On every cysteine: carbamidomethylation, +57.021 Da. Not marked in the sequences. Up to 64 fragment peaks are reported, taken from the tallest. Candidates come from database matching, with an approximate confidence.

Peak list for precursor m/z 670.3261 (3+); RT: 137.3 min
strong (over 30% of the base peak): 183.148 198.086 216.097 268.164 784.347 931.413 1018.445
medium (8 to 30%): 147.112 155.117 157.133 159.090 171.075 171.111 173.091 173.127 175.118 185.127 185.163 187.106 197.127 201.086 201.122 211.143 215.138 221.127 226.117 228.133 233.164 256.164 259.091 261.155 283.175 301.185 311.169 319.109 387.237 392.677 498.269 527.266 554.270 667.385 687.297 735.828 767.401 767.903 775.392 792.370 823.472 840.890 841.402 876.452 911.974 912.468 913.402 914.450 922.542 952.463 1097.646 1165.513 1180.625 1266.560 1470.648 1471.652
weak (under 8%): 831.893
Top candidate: GASLPLGFTFSFPCHQSR 99%
Modifications: only the fixed ones | Matched intensity: 57% | Protein: Hexokinase-2 (hk2, A0A671Y8X4) | Taxon: Sparus aurata | Precursor neutral mass: 2007.956 Da | Residues the ladder does not order: G1-S3, G7-F8, H15-S17
Identified fragments:
- y1 +R, 175.12
- y4 +HQS, 527.27
- y5 +C, 687.30
- y6 +P, 784.35
- y6++, 392.68
- y7 +F, 931.41
- y8 +S, 1018.45
- y9 +F, 1165.51
- y10 +T, 1266.56
- y12 +GF, 1470.65
- y12++, 735.83
- y13++ +L, 792.37
- y14++ +P, 840.89
- b3 +GAS, 216.10
- y7-H2O, 913.40
- y14-H2O++, 831.89
- b3-H2O, 198.09
- b4-H2O, 311.17
- internal LG, 171.11
- internal SL-CO, 173.13
- internal LP-CO, 183.15
- internal SL, 201.12
- internal LP, 211.14
- internal PLG, 268.16
- y12 M+1, 1471.65

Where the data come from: Sample organism: Sparus aurata. Conditions of this sample: material: skin mucus; treatment: repeated net-handling. Peptides were produced with trypsin as the protease. The instrument was Q Exactive.